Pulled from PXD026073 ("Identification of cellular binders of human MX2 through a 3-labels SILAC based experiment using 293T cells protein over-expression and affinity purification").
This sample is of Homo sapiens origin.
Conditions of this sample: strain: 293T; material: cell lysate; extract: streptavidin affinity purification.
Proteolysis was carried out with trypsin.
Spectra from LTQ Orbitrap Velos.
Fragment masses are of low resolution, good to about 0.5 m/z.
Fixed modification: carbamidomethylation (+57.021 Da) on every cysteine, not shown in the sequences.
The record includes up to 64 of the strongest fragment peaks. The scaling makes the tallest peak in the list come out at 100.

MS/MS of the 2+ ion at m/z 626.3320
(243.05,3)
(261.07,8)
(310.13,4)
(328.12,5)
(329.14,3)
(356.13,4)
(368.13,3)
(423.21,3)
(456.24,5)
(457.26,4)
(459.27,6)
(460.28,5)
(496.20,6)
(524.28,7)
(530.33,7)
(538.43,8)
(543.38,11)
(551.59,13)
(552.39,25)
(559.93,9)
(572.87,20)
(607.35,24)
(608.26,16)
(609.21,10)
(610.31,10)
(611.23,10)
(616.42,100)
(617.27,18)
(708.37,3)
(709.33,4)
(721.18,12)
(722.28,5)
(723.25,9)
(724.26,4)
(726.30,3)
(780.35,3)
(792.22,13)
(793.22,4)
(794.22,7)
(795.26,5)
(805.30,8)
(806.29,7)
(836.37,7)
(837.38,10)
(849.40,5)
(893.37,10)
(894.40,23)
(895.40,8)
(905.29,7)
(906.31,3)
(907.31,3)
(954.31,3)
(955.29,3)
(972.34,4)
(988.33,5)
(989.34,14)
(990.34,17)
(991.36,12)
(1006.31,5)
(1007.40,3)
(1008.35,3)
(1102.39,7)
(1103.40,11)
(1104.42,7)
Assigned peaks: y2 (261.07); y6 (721.18); y7 (792.22); y8 (905.29); y9 (1006.31); y2-H2O (243.05); y9-H2O (988.33); y9-NH3 (989.34); y10-NH3 (1102.39); y6 isotope (722.28); y7 isotope (793.22); y8 isotope (906.31); y9 isotope (1007.40)
Top hit: K[Label:2H(4)]ITIADCGQLE
Conf.: high
Modified residues: a SILAC label on K1
Formula: C52H86[2H]4N14O19S
Precursor error: +1.3 ppm
Explained intensity: 15%
Backbone bonds with an ion: 5 of 10
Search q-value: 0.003
Taxon: Homo sapiens
Order not fixed by the main ion series: K1-I2, D6-Q9, L10-E11